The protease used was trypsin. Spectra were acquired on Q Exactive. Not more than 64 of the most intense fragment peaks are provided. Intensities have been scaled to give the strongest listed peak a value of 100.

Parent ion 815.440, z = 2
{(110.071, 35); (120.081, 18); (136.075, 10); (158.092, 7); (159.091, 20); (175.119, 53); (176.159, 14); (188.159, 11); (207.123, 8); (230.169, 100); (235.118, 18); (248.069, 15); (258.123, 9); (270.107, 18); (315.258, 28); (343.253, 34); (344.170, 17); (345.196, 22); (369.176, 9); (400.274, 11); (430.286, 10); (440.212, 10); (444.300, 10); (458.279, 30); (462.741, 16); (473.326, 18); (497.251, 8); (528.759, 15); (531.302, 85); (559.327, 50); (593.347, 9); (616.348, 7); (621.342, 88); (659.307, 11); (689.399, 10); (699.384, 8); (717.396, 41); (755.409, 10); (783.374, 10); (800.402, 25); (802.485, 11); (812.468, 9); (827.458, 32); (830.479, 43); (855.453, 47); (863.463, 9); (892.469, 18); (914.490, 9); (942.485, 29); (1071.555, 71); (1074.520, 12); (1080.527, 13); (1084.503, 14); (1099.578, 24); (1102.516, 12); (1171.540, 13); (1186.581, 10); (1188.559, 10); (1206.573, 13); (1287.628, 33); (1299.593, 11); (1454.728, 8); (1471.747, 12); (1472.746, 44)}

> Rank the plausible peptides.
1. [TMT6plex]-ITDGTIPGDVAWR, high, 99%

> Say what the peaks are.
158.092 y_1-NH3, 159.091 imm W, 175.119 y_1, 230.169 cleaved tag, 258.123 int(AW), 270.107 int(PGD), 315.258 a_1, 343.253 b_1, 344.170 y_2-NH3, 369.176 int(PGDV), 440.212 int(PGDVA), 444.300 b_2, 531.302 y_4, 559.327 b_3, 616.348 b_4, 689.399 a_5, 699.384 b_5-H2O, 717.396 b_5, 783.374 y_7-NH3, 800.402 y_7, 802.485 a_6, 812.468 b_6-H2O, 830.479 b_6, 1071.555 y_10, 1099.578 b_9, 1186.581 y_11, 1287.628 y_12